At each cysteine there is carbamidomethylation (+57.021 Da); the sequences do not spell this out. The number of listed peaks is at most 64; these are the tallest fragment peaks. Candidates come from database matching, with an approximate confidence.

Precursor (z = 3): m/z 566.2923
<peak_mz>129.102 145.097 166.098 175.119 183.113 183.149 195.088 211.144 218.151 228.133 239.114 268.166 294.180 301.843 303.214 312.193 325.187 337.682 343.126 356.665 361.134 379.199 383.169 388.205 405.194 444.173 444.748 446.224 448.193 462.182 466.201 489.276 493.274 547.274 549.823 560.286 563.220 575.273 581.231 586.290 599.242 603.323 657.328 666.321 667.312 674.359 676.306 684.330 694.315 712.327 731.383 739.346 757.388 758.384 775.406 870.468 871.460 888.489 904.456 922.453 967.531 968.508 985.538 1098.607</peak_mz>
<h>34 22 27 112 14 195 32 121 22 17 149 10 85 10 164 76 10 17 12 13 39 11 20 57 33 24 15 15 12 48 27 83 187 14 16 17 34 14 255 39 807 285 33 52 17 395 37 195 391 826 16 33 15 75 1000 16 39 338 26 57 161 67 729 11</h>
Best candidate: HTGSTDIPLTANGEKR
Est. probability: 0.99
Competing matches: none
Modifications: none | Chemical formula: C70H117N23O26 | Monoisotopic mass: 1695.8540 Da | Error: +0.6 ppm | Intensity explained: 93% | Bonds covered: 11 of 15 | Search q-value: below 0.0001 | Precursor neutral mass: 1695.855 Da
Fragment ions:
175.119 y1 +R
303.214 y2 +K
489.276 y4 +GE
603.323 y5 +N
674.359 y6 +A
337.682 y6(2+)
775.406 y7 +T
388.205 y7(2+)
888.489 y8 +L
444.748 y8(2+)
985.538 y9 +P
493.274 y9(2+)
549.823 y10(2+) +I
239.114 b2 +HT
383.169 b4 +GS
599.242 b6 +TD
712.327 b7 +I
356.665 b7(2+)
405.194 b8(2+) +P
922.453 b9 +L
586.290 y5-17
657.328 y6-17
757.388 y7-18
758.384 y7-17
379.199 y7-18(2+)
870.468 y8-18
871.460 y8-17
967.531 y9-18
968.508 y9-17
466.201 b5-18
581.231 b6-18
694.315 b7-18
904.456 b9-18
684.330 a7
560.286 precursor-18(3+)
183.149 IP-28 internal
211.144 IP internal
294.180 PLT-18 internal
312.193 PLT internal
361.134 GSTD internal

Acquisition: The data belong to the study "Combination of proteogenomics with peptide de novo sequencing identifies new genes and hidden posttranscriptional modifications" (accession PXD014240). The sample was taken from Sordaria macrospora. Sample details: strain: R19027 (wild type); genotype: wild type; genome: PRJNA391581; material: mycelium; time: 7 days; medium: BMM liquid medium; method: trypsin digestion, pH 8. Proteolysis was carried out with trypsin.